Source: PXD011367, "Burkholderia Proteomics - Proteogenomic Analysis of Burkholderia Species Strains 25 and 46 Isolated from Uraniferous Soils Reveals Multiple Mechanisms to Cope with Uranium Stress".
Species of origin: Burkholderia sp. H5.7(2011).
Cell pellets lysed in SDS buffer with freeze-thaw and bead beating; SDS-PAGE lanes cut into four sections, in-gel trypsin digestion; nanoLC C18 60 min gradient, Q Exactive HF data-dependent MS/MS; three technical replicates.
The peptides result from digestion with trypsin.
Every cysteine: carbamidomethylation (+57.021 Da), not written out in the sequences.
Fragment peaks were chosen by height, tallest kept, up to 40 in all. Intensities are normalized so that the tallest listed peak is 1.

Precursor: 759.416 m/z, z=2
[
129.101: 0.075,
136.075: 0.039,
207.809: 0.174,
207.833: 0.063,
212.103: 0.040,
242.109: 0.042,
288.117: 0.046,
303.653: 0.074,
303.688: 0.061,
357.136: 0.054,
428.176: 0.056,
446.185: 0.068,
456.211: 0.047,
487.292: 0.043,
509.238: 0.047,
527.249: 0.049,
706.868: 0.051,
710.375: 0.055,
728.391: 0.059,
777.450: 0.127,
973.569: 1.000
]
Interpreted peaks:
777.450,y7
973.569,y9 +PV
487.292,y9++
446.185,b5
129.101,y1-H2O
212.103,b3-H2O
428.176,b5-H2O
527.249,b6-H2O
288.117,internal ATD
136.075,imm Y
Top candidate: ASATDVPVGPYTIVK
Reliability: possible, 60%
Measured neutral mass: 1516.817 Da